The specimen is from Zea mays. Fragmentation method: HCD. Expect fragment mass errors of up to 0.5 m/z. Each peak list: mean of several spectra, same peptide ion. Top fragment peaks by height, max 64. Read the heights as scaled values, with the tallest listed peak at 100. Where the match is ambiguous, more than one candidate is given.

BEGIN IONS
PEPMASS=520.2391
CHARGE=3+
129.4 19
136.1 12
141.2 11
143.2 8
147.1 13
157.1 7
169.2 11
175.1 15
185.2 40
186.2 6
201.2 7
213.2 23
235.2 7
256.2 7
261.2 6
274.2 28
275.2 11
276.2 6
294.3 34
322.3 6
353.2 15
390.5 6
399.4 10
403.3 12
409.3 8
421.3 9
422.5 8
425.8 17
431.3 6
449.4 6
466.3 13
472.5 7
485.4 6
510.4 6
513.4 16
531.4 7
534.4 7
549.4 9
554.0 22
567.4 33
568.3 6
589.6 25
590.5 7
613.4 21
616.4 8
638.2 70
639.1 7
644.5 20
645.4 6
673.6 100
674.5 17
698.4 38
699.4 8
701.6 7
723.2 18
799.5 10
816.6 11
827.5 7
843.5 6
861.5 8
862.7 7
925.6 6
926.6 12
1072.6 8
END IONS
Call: TNHIM[Oxidation]FTMGTDFK (firm)
Mods: oxidation on M5
Chemical formula: C68H103N17O21S2
Monoisotopic mass: 1557.6956 Da
Share of listed intensity explained: 25%
Bonds covered: 10 of 12
Marked peaks:
* 147.1 = y_1+
* 294.3 = y_2+
* 353.2 = b_3+
* 409.3 = y_3+
* 431.3 = b_7++
* 466.3 = b_4+
* 510.4 = y_4+
* 549.4 = y_5-H2O+
* 567.4 = y_5+
* 568.3 = y_5+ isotope
* 613.4 = b_5+
* 698.4 = y_6+
* 699.4 = y_6+ isotope
* 799.5 = y_7+
* 843.5 = b_7-H2O+
* 861.5 = b_7+